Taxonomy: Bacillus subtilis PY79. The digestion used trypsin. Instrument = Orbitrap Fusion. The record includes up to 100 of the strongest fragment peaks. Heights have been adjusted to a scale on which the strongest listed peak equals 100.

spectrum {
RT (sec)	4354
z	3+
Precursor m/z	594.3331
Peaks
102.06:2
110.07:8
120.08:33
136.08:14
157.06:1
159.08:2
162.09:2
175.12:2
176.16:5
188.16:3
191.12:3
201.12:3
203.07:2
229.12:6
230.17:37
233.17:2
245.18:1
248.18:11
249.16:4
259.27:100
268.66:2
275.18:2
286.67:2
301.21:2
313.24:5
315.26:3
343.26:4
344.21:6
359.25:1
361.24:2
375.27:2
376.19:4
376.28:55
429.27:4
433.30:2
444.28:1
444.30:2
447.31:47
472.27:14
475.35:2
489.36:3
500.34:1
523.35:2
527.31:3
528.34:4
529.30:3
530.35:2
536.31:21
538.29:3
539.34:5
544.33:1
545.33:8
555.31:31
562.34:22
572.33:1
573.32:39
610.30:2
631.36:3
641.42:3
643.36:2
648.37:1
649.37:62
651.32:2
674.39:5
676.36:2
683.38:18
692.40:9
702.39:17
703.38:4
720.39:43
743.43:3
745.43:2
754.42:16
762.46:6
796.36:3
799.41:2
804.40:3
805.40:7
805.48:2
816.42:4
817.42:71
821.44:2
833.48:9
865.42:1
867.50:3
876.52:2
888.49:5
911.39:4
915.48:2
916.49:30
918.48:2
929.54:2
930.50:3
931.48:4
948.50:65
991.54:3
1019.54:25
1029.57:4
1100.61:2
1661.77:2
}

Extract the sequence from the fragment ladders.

Precursor neutral mass is 1779.977 Da (m/z 594.3331, charge state 3+).

Reading the y ions from the C-terminus, with water plus a proton (19.018) as the start:
y1 376.28: +357.26 = K(+229.16)
y2 447.31: +71.03 = A
y3 562.34: +115.03 = maybe D
y4 649.37: +87.03 = S
y5 762.46: +113.09 = L/I
MH+ minus the last y ion: 1018.52 = a gap, not read here

b series, read from the N-terminus, starting from a proton (1.007):
b1 344.21: +343.20 = N with the terminal +229.16
b2 472.27: +128.06 = Q
b3 573.32: +101.05 = T
b4 720.39: +147.07 = F
b5 833.48: +113.09 = L/I
b6 948.50: +115.02 = D
b7 1019.54: +71.04 = A

Sequence with mass gaps: [TMT6plex]-NQTFLDALS<115.03>AK[TMT6plex]. Mass does not tell L from I, so L stands for either.

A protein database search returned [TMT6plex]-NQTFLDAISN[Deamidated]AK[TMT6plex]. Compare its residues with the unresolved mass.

115.03: N[Deamidated], 115.027 by calculation
The whole peptide comes to 1779.977 Da, against 1779.977 measured.

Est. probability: 99%
Explained peaks: {"b6": 948.50, "y4": 649.37, "y1": 376.28, "y2": 447.31, "b4": 720.39, "b3": 573.32, "intact tag": 230.17, "immonium F": 120.08, "b3-H2O": 555.31, "b7": 1019.54, "y3": 562.34, "b4-H2O": 702.39, "b2": 472.27, "b5": 833.48, "a4": 692.40, "a3": 545.33, "int LD": 229.12, "y5": 762.46, "b1": 344.21, "int FLD": 376.19, "b6-NH3": 931.48, "y4-H2O": 631.36, "a7": 991.54, "int IS": 201.12, "y5-NH3": 745.43, "a5": 805.48, "int SN[Deamidated]": 203.07, "y1-NH3": 359.25, "a2": 444.28, "y3-H2O": 544.33}